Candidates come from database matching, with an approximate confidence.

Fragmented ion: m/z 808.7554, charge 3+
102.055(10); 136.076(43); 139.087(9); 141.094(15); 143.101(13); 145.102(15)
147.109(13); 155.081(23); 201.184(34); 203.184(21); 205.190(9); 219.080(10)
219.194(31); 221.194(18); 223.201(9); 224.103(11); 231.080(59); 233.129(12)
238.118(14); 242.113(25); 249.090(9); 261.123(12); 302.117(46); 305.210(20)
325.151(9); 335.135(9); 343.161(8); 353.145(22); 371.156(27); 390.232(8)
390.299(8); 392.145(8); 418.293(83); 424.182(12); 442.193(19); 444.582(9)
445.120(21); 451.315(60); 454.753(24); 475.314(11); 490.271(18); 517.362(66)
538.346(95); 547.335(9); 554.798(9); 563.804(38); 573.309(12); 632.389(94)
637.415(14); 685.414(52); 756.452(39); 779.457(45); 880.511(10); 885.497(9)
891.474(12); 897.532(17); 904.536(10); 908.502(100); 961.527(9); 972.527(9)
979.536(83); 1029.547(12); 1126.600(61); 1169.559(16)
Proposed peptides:
#1 [+304.2054]-LVDFEAM[+15.9949]TAPGSEAFSK[+304.2054], 0.99
Modified residues: an iTRAQ 8-plex tag on the N-terminus, oxidation on M7 and an iTRAQ 8-plex tag on K17 | Formula: C94[13C]14H170N24[15N]2O34S | Monoisotopic mass: 2423.2504 Da | Mass error: -2.5 ppm | Matched intensity: 63% | Observed mass: 2423.244 Da
Identified fragments:
102.055(10) = imm(E); 136.076(43) = unknown; 139.087(9) = unknown; 141.094(15) = unknown; 143.101(13) = unknown; 145.102(15) = unknown
147.109(13) = unknown; 155.081(23) = int(PG); 201.184(34) = unknown; 203.184(21) = unknown; 205.190(9) = unknown; 219.080(10) = int(AM[+15.9949])
219.194(31) = unknown; 221.194(18) = unknown; 223.201(9) = unknown; 224.103(11) = int(PGS-H2O); 231.080(59) = int(M[+15.9949]T-H2O); 233.129(12) = unknown
238.118(14) = unknown; 242.113(25) = int(PGS); 249.090(9) = int(M[+15.9949]T); 261.123(12) = unknown; 302.117(46) = unknown; 305.210(20) = cleaved tag
325.151(9) = unknown; 335.135(9) = unknown; 343.161(8) = unknown; 353.145(22) = unknown; 371.156(27) = int(PGSE); 390.232(8) = unknown
390.299(8) = a1; 392.145(8) = int(DFE); 418.293(83) = b1; 424.182(12) = unknown; 442.193(19) = int(PGSEA); 444.582(9) = unknown
445.120(21) = unknown; 451.315(60) = y1; 454.753(24) = unknown; 475.314(11) = unknown; 490.271(18) = unknown; 517.362(66) = b2
538.346(95) = y2; 547.335(9) = unknown; 554.798(9) = y8-H2O++; 563.804(38) = y8++; 573.309(12) = unknown; 632.389(94) = b3
637.415(14) = unknown; 685.414(52) = y3; 756.452(39) = y4; 779.457(45) = b4; 880.511(10) = a5; 885.497(9) = y5
891.474(12) = unknown; 897.532(17) = unknown; 904.536(10) = unknown; 908.502(100) = b5; 961.527(9) = b6-H2O; 972.527(9) = y6
979.536(83) = b6; 1029.547(12) = y7; 1126.600(61) = unknown; 1169.559(16) = unknown

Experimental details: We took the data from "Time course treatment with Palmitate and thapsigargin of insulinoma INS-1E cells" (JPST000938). Sample from Rattus rattus. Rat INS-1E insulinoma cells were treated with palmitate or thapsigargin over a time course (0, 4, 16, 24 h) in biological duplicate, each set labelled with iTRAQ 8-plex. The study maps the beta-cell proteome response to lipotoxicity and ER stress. The sample: material: INS-1E insulinoma cells; strain: INS-1E. Protease used: trypsin. Fragmentation was carried out by HCD, with LTQ Orbitrap Velos as the instrument.